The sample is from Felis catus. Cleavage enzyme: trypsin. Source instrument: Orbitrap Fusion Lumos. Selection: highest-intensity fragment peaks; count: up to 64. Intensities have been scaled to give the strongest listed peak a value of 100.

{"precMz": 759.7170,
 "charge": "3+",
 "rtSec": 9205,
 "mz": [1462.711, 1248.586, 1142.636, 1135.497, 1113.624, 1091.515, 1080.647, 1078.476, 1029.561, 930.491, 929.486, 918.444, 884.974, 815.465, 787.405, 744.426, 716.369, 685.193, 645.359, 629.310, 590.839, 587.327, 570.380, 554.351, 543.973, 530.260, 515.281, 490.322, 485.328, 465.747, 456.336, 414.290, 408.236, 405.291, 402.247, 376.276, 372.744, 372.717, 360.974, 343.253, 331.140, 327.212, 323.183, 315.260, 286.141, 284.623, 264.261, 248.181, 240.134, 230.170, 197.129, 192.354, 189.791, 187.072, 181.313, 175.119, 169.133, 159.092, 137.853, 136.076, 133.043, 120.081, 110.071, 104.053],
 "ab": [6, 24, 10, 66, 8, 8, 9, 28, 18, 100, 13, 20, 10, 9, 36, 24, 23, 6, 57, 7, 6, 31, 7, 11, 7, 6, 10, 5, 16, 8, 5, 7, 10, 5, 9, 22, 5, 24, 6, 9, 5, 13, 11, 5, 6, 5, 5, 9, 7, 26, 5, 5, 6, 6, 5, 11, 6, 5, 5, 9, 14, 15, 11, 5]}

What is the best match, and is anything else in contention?
- (tmt)-ALAC(cam)VADVLGC(cam)MAEGQGGLR, probability 99%

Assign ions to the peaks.
930.491 [b7], 1135.497 [y11], 645.359 [b4], 787.405 [y8], 587.327 [y6], 1078.476 [y10], 230.170 [whole tag], 744.426 [b5], 1248.586 [y12], 716.369 [y7], 918.444 [y9], 1029.561 [b8], 485.328 [b3], 133.043 [immonium C(cam)], 327.212 [y3-H2O], 175.119 [y1], 1142.636 [b9], 815.465 [b6], 402.247 [y4], 414.290 [b2], 286.141 [internal VAD], 187.072 [internal AD], 104.053 [immonium M]

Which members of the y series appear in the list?
y1, y4, y6, y7, y8, y9, y10, y11 and y12.

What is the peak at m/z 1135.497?
Peak at m/z 1135.497, assigned y11: the last 11 residues (GCMAEGQGGLR), charge 1+.

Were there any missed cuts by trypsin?
No, none.